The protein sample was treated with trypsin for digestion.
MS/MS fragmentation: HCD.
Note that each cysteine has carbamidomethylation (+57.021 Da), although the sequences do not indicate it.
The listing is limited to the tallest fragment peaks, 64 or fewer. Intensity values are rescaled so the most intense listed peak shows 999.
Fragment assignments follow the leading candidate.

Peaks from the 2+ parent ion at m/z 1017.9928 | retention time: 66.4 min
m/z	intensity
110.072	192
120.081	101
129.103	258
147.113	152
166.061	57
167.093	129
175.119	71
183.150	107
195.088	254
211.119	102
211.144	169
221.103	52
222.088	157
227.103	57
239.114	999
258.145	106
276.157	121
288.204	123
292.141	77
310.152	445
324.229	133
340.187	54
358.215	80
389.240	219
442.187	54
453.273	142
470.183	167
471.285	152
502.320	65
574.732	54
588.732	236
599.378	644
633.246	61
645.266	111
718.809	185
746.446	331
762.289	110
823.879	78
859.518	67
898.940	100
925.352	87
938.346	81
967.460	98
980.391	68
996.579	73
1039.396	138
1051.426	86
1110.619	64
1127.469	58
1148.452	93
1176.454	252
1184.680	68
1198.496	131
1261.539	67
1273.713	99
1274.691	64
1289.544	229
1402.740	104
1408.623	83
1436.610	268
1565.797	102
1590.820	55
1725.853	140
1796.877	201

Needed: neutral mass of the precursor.
The m/z less the proton mass (1.00728), all multiplied by 2, is 2033.971 Da.

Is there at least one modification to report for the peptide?
The answer is no.

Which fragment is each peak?
110.07 = imm. H, 120.08 = imm. F, 129.10 = y1-H2O, 147.11 = y1, 183.15 = int. PL-CO, 211.12 = a2, 211.14 = int. PL, 221.10 = b2-H2O, 239.11 = b2, 258.15 = y2-H2O, 276.16 = y2, 292.14 = b3-H2O, 310.15 = b3, 324.23 = int. PLL, 358.22 = int. IFP, 389.24 = y3, 442.19 = a4, 453.27 = int. PLLE, 470.18 = b4, 502.32 = y4, 588.73 = b9++, 599.38 = y5, 633.25 = b5, 718.81 = b11++, 746.45 = y6, 762.29 = b6, 823.88 = b13++, 898.94 = y14++, 925.35 = b7, 967.46 = y15++, 1039.40 = b8, 1176.45 = b9, 1261.54 = a10, 1289.54 = b10, 1402.74 = y11, 1436.61 = b11, 1565.80 = y12, 1796.88 = y14

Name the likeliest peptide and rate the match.
  THACYEYNHIFPLLEK, 99%